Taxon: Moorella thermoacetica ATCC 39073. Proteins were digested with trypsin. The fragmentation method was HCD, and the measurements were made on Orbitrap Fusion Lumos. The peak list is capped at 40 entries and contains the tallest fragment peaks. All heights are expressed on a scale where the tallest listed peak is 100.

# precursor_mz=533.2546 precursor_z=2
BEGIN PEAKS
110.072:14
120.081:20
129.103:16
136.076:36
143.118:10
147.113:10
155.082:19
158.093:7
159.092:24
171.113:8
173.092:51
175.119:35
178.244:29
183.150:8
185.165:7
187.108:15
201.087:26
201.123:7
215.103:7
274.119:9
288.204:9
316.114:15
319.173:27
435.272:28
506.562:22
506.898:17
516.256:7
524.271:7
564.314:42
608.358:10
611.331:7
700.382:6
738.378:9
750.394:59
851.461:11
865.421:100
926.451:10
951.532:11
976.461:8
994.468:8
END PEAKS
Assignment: AEDWEFLR [very strong, 99%]
Modifications: none | Elemental formula: C49H68N12O15 | Calculated mass: 1064.4927 Da | Mass error: +1.8 ppm | Intensity explained: 56% | Backbone bonds with an ion: 7 of 7 | Residues the ladder does not order: none
Interpreted peaks:
ion	m/z
y6	865.42
y5	750.39
a2	173.09
y4	564.31
y1	175.12
y3	435.27
b2	201.09
imm(W)	159.09
imm(F)	120.08
b3	316.11
y2	288.20
y7	994.47
y7-H2O	976.46
y1-NH3	158.09